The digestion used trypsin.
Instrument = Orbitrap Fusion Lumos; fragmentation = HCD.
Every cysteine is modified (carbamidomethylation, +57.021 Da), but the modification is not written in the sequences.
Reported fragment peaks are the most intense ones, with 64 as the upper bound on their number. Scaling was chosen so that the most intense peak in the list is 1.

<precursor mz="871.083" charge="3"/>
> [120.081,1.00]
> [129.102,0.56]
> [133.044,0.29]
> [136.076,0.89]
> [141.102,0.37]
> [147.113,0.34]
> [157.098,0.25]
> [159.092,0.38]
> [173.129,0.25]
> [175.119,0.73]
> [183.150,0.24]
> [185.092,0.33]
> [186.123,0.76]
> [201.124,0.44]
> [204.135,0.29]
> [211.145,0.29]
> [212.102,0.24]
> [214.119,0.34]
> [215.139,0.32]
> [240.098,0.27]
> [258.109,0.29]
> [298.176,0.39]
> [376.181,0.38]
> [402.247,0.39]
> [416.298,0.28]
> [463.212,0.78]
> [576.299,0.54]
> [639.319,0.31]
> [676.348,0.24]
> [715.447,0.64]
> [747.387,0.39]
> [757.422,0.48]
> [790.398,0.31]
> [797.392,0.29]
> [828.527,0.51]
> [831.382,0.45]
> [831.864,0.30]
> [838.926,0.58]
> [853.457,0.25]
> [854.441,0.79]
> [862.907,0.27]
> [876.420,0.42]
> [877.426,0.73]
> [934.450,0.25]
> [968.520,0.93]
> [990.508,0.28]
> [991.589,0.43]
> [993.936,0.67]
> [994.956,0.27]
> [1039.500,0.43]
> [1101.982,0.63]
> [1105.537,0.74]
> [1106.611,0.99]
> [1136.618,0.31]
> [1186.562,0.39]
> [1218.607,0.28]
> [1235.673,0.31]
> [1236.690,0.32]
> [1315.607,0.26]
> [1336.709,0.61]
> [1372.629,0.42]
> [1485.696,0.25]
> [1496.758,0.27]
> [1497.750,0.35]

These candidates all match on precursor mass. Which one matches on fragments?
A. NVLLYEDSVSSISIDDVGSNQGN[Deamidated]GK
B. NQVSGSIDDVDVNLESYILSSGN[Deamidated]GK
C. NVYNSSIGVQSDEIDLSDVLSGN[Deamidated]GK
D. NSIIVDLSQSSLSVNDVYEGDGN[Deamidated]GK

Select C (NVYNSSIGVQSDEIDLSDVLSGN[Deamidated]GK).

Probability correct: 95%
Fragment annotation: 136.08 = immonium Y | 463.21 = y5 | 186.12 = a2 | 1105.54 = y11 | 877.43 = y9 | 129.10 = y1-H2O | 576.30 = y6 | 376.18 = y4 | 147.11 = y1 | 214.12 = b2 | 790.40 = y8 | 204.14 = y2 | 990.51 = y10 | 1218.61 = y12 | 934.45 = b9